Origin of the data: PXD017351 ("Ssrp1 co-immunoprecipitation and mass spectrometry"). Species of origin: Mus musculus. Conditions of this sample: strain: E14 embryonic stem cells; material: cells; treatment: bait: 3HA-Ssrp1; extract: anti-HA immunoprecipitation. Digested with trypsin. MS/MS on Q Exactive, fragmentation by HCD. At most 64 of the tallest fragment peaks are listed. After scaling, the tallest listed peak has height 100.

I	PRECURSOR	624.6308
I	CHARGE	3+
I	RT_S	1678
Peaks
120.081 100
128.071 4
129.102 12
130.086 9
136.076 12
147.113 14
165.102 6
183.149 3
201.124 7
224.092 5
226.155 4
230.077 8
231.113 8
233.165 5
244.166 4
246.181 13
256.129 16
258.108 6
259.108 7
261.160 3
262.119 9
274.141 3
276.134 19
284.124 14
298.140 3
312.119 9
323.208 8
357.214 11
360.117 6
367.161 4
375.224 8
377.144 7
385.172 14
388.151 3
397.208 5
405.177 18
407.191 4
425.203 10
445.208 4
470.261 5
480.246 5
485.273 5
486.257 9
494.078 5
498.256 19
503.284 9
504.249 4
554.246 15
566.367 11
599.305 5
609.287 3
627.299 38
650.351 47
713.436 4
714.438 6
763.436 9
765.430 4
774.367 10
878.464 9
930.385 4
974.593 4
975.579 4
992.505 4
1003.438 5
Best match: (+42.01)-M(+15.99)AETLEFNDIFQEVK - confident, 99%
Modified residues: acetylation on the N-terminus and oxidation on M1 | Error: +2.5 ppm | Explained intensity: 44% | Organism: Mus musculus | Stretches of unproven order: M1-F7
Matched peaks:
m/z 120.081: immonium F
m/z 650.351: y5
m/z 405.177: FQE internal
m/z 147.113: y1
m/z 246.181: y2
m/z 129.102: y1-H2O
m/z 357.214: y3-H2O
m/z 130.086: y1-NH3
m/z 763.436: y6
m/z 503.284: y4
m/z 486.257: y4-NH3
m/z 878.464: y7
m/z 375.224: y3
m/z 377.144: FND internal
m/z 485.273: y4-H2O
m/z 992.505: y8
m/z 504.249: LEFN internal